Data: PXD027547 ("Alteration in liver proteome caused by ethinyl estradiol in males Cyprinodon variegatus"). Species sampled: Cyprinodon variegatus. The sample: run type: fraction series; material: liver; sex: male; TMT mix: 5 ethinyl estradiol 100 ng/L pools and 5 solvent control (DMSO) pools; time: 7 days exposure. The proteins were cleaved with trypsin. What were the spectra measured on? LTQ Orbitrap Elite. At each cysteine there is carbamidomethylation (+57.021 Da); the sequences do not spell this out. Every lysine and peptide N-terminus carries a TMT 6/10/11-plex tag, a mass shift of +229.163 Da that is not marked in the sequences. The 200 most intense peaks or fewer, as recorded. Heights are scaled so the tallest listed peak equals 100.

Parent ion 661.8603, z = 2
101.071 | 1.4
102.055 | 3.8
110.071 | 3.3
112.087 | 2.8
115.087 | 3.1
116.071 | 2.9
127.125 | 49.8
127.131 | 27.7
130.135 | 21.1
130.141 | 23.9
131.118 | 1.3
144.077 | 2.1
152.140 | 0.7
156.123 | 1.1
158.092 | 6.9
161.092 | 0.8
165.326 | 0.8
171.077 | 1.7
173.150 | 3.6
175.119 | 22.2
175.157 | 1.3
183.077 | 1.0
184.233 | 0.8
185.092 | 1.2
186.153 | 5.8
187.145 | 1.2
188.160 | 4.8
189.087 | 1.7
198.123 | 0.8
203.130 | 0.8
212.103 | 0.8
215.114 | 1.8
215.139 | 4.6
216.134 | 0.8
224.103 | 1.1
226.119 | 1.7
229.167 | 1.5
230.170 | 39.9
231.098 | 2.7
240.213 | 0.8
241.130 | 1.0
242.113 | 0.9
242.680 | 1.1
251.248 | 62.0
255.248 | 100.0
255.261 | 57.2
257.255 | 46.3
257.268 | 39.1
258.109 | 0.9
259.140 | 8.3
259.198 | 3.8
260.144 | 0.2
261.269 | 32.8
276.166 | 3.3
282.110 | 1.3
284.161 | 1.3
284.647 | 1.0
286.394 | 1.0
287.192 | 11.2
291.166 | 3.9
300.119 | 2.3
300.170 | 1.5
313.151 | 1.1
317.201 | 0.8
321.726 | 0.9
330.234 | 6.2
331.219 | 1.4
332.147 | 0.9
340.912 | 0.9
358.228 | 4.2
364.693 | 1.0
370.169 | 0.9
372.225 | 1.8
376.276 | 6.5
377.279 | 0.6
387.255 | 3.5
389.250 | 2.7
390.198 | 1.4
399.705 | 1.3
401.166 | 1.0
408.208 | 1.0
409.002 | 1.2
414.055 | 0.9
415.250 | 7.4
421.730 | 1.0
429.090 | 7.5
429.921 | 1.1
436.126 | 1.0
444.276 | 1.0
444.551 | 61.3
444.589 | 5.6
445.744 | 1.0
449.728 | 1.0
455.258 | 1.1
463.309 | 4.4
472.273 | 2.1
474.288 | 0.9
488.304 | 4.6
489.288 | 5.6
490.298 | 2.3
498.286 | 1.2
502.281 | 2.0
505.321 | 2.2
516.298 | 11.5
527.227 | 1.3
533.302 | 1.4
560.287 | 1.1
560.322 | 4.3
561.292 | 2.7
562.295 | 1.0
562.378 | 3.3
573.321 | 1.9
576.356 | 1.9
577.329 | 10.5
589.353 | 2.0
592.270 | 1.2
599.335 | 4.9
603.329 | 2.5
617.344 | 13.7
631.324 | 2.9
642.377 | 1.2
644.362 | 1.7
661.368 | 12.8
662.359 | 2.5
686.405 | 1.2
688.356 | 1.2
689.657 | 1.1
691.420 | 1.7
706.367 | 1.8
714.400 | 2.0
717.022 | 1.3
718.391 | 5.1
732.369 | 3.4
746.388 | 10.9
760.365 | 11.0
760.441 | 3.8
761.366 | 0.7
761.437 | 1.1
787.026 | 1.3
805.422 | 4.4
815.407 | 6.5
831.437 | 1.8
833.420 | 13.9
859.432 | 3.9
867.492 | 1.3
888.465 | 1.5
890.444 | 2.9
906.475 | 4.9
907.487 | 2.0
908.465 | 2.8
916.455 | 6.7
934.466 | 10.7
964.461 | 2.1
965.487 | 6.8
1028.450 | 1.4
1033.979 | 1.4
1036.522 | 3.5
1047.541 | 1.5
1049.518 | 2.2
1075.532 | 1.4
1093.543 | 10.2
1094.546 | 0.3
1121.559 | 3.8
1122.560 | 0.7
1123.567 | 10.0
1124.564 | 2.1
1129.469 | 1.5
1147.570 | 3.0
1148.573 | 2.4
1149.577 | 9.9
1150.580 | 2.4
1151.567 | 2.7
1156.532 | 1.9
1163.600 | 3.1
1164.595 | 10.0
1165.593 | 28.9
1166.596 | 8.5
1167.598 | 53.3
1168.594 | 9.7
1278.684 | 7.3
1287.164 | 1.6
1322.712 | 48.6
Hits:
- GAGTTESTLTR (0.99)
PTMs: only the fixed ones | Chemical formula: C51[13C]4H96N15[15N]O21 | Explained intensity: 35% | Protein: Annexin (A0A3Q2CUX3) | Taxon: Cyprinodon variegatus | Observed mass: 1321.706 Da | Order not shown by the fragments: none
Matched peaks: immonium E 102.055, immonium R-NH3 112.087, reporter ion 127.125, reporter ion 127.131, reporter ion 130.135, reporter ion 130.141, y1-NH3+ 158.092, y1+ 175.119, tag ion 230.170, y2-NH3+ 259.140, a1+ 259.198, y2-NH3+ 13C 260.144, y2+ 276.166, b1+ 287.192, a2+ 330.234, b2+ 358.228, y3-NH3+ 372.225, a3+ 387.255, y3+ 389.250, b3+ 415.250, a4+ 488.304, y4+ 490.298, b4-H2O+ 498.286, b4+ 516.298, y5+ 577.329, a5+ 589.353, b5-H2O+ 599.335, b5+ 617.344, y6-H2O+ 688.356, y6+ 706.367, a6+ 718.391, b6+ 746.388, a7+ 805.422, b7-H2O+ 815.407, b7+ 833.420, a8+ 906.475, y8+ 908.465, b8-H2O+ 916.455, b8+ 934.466, y9+ 965.487, y10+ 1036.522, b9+ 1047.541, precursor+ 1322.712
Probable co-eluting peptide: GQSEEVSK (2+, m/z 661.37): y1+ 376.276, y2+ 463.309, b3+ 502.281, y3+ 562.378, b4+ 631.324, y4+ 691.420, b5+ 760.365, b6+ 859.432, y6+ 907.487